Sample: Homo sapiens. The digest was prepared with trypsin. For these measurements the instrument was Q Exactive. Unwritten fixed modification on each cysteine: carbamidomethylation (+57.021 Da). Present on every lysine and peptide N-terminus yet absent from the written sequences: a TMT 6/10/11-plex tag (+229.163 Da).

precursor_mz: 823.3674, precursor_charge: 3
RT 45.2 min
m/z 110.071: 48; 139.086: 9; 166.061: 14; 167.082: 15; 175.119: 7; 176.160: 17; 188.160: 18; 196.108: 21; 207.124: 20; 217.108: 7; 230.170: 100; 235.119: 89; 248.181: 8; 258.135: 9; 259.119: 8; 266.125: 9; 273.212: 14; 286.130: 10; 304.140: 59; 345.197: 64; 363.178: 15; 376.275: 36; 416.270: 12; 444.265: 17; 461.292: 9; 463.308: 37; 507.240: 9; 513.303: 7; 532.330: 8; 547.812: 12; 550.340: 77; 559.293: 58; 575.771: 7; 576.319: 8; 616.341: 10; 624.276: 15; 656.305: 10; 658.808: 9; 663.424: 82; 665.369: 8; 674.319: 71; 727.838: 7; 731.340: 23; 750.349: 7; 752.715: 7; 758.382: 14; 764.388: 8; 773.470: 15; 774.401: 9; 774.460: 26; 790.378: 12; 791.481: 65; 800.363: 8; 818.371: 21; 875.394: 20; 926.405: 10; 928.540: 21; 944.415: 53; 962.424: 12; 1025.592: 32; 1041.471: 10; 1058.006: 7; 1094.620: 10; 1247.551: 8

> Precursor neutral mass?
2467.080 Da. Working: subtract the proton mass 1.00728 from the m/z, then multiply by 3.

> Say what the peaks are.
ion	m/z
y1	376.275
y2	463.308
y3	550.340
y4	663.424
y5	791.481
y6	928.540
y7	1025.592
y7++	513.303
b1	345.197
b2	444.265
b3	559.293
b4	674.319
b5	731.340
b6	818.371
b7	875.394
y3-H2O	532.330
y5-H2O	773.470
y5-NH3	774.460
y8-H3PO4	1094.620
y8-H3PO4++	547.812
y9-H3PO4++	616.341
b4-H2O	656.305
b6-H2O	800.363
b8-H3PO4	944.415
b9-H3PO4	1041.471
a2	416.270
a6	790.378
PH-CO internal	207.124
PH internal	235.119
HQ internal	266.125
PHQ internal	363.178
immonium H	110.071
tag ion	230.170

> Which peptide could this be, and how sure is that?
DVDDGSGS[+79.9663]PHS[+79.9663]PHQLSSK
P(correct): 0.99

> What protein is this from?
Serine/threonine-protein kinase WNK1 (WNK1, Q9H4A3), residues 2022 to 2039.

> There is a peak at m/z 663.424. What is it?
m/z 663.424, ion y4, the last 4 residues (LSSK), charge 1+.